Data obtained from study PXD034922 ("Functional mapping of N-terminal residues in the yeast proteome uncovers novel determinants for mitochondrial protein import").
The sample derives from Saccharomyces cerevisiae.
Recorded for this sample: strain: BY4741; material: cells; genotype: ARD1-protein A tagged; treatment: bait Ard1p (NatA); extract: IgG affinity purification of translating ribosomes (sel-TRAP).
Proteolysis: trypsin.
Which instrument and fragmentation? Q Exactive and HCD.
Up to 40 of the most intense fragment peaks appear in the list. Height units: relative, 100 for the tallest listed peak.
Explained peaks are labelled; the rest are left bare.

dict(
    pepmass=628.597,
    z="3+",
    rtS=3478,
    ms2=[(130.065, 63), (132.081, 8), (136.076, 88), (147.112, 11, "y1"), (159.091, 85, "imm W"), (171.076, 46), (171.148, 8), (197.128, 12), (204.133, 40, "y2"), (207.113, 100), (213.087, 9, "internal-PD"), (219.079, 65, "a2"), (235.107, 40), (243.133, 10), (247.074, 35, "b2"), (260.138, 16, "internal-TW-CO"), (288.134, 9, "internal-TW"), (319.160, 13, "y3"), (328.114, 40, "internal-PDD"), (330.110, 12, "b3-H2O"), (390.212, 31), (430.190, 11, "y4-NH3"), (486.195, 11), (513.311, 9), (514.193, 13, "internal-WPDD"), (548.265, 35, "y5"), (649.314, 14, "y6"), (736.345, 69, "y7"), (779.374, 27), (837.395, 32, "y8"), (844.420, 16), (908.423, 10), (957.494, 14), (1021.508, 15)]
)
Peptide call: DMTWPDDWTSTTQDGK (99%)
Mods: none | Molecular formula: C80H114N20O31S | Intensity explained: 50% | Backbone bonds with an ion: 8 of 15 | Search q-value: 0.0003 | Species: Saccharomyces cerevisiae | Observed mass: 1882.769 Da